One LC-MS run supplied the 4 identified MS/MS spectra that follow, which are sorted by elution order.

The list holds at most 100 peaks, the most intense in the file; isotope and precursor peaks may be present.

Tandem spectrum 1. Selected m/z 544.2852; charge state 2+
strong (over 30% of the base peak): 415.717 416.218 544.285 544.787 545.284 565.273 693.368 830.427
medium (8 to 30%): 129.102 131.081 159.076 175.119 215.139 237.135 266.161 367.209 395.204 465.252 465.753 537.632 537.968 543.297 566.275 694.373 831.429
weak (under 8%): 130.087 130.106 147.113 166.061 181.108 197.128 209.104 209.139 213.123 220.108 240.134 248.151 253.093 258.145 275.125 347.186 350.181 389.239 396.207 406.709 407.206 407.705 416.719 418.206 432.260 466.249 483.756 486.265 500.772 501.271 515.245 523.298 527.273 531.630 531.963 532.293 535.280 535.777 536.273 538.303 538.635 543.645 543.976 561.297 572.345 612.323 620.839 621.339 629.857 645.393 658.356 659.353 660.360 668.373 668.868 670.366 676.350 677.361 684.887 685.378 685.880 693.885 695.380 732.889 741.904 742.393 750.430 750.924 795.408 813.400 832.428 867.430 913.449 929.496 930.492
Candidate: SAVHKFNER
Match confidence: 99%
Peak labels: y(1) = 175.119, y(3) = 418.206, y(4) = 565.273, y(5) = 693.368, y(5)^2 = 347.186, y(6) = 830.427, y(6)^2 = 415.717, y(7) = 929.496, y(7)^2 = 465.252, y(8)^2 = 500.772, b(2) = 159.076, b(3) = 258.145, b(4) = 395.204, b(5) = 523.298, b(6) = 670.366, b(8) = 913.449, y(6)-NH3 = 813.400, y(6)-H2O^2 = 406.709, y(6)-NH3^2 = 407.206, b(3)-H2O = 240.134, a(2) = 131.081, a(4) = 367.209, p-H2O^2 = 535.280, p-NH3^2 = 535.777, p^2 = 544.285, int. VH-CO = 209.139, int. VH = 237.135, int. HK = 266.161, int. HKFN = 527.273, b(4) M+1 = 396.207, y(6)-NH3^2 M+1 = 407.705, y(6)^2 M+1 = 416.218, y(6)^2 M+2 = 416.719, y(7)^2 M+1 = 465.753, y(8)^2 M+1 = 501.271, p^2 M+1 = 544.787, p^2 M+2 = 545.284, y(4) M+1 = 566.275, y(5) M+1 = 694.373, y(5) M+2 = 695.380, y(6) M+1 = 831.429, y(6) M+2 = 832.428, y(7) M+1 = 930.492

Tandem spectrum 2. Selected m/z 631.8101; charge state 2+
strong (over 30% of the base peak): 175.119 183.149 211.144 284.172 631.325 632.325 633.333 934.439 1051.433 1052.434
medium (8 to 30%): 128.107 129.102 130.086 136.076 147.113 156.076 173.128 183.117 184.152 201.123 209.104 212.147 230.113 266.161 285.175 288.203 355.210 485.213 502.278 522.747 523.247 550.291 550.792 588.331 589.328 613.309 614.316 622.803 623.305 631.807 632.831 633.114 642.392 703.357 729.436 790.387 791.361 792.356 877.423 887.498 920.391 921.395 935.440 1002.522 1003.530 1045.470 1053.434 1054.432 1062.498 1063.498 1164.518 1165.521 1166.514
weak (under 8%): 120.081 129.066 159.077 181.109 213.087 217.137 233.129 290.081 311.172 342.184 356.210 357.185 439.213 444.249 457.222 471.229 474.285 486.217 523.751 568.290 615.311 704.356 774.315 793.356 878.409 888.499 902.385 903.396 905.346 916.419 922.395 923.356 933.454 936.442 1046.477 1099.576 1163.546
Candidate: VTQGSSN[Deamidated]NWLR
Match confidence: 95%
Peak labels: y(1) = 175.119, y(2) = 288.203, y(3) = 474.285, y(4) = 588.331, y(5) = 703.357, y(6) = 790.387, y(7) = 877.423, y(7)^2 = 439.213, y(8) = 934.439, y(9) = 1062.498, y(10) = 1163.546, b(2) = 201.123, y(8)-H2O = 916.419, y(9)-NH3 = 1045.470, y(9)-H2O^2 = 522.747, b(3)-H2O = 311.172, a(2) = 173.128, p-H2O^2 = 622.803, p^2 = 631.807, y(9)-H2O^2 M+1 = 523.247, y(9)-H2O^2 M+2 = 523.751, p-H2O^2 M+1 = 623.305, y(5) M+1 = 704.356, y(8) M+1 = 935.440, y(8) M+2 = 936.442, y(9)-NH3 M+1 = 1046.477, y(9) M+1 = 1063.498

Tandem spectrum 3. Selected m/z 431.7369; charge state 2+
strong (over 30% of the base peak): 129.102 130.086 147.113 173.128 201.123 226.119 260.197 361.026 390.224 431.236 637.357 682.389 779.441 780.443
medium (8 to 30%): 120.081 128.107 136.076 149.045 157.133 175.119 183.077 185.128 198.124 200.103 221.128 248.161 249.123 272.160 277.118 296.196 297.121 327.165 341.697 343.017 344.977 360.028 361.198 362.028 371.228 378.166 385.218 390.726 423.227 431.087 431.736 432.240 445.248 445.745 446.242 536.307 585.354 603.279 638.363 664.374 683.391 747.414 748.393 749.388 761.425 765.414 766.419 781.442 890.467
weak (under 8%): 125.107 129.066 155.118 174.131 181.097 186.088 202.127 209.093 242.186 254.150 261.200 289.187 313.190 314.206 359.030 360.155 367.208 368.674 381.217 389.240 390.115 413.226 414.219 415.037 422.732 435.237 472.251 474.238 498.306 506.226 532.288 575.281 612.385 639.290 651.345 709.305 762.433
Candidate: PQTFELK
Match confidence: 99%
Peak labels: y(1) = 147.113, y(2) = 260.197, y(3) = 389.240, y(4) = 536.307, y(5) = 637.357, y(6) = 765.414, b(2) = 226.119, b(3) = 327.165, b(4) = 474.238, b(5) = 603.279, y(1)-H2O = 129.102, y(1)-NH3 = 130.086, y(2)-H2O = 242.186, y(3)-H2O = 371.228, y(6)-NH3 = 748.393, b(2)-NH3 = 209.093, a(2) = 198.124, a(4) = 446.242, a(5) = 575.281, p-H2O^2 = 422.732, p-NH3^2 = 423.227, p^2 = 431.736, int. TFE-H2O = 360.155, int. TFE = 378.166, int. QTFE = 506.226, imm(F) = 120.081, y(2) M+1 = 261.200, y(5) M+1 = 638.363, y(6) M+1 = 766.419

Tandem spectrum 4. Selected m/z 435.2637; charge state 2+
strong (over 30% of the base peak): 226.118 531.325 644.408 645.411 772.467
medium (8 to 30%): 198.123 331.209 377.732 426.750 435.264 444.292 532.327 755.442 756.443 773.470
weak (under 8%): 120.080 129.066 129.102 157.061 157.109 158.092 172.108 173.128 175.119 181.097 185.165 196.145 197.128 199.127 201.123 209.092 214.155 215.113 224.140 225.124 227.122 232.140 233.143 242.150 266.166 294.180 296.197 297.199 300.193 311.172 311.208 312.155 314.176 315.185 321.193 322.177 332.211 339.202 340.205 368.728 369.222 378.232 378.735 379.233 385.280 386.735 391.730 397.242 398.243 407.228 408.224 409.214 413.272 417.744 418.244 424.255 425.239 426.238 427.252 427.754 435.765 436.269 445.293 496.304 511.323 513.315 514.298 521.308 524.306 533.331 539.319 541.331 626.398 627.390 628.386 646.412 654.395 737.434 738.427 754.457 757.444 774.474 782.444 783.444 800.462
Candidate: PQLSLVGR
Match confidence: 99%
Peak labels: y(1) = 175.119, y(2) = 232.140, y(3) = 331.209, y(4) = 444.292, y(5) = 531.325, y(5)^2 = 266.166, y(6) = 644.408, y(7) = 772.467, y(7)^2 = 386.735, b(2) = 226.118, b(3) = 339.202, b(4) = 426.238, b(5) = 539.319, y(1)-H2O = 157.109, y(1)-NH3 = 158.092, y(2)-NH3 = 215.113, y(5)-H2O = 513.315, y(5)-NH3 = 514.298, y(6)-H2O = 626.398, y(7)-H2O = 754.457, y(7)-NH3 = 755.442, y(7)-H2O^2 = 377.732, b(2)-NH3 = 209.092, b(3)-H2O = 321.193, b(3)-NH3 = 322.177, b(4)-H2O = 408.224, b(5)-H2O = 521.308, a(2) = 198.123, a(3) = 311.208, a(5) = 511.323, p-NH3^2 = 426.750, p^2 = 435.264, int. LS-CO = 173.128, int. LS = 201.123, int. QL-CO = 214.155, int. QL = 242.150, int. SLV = 300.193, a(2) M+1 = 199.127, b(2) M+1 = 227.122, y(2) M+1 = 233.143, y(3) M+1 = 332.211, b(3) M+1 = 340.205, y(7)-H2O^2 M+1 = 378.232, y(7)-H2O^2 M+2 = 378.735, p-NH3^2 M+1 = 427.252, p-NH3^2 M+2 = 427.754, p^2 M+1 = 435.765, p^2 M+2 = 436.269, y(4) M+1 = 445.293, y(5) M+1 = 532.327, y(5) M+2 = 533.331, y(6) M+1 = 645.411, y(6) M+2 = 646.412, y(7)-NH3 M+1 = 756.443, y(7)-NH3 M+2 = 757.444, y(7) M+1 = 773.470, y(7) M+2 = 774.474

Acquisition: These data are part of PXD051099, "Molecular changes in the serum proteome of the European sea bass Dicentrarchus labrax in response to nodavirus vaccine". The sample comes from Dicentrarchus labrax. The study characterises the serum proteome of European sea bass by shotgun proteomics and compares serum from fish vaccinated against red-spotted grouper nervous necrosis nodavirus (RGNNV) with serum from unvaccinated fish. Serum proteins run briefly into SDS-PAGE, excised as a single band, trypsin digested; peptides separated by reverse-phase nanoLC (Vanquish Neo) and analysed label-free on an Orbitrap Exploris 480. Recorded for this sample: material: blood serum. Enzyme: trypsin. Data acquired on Orbitrap Exploris 480.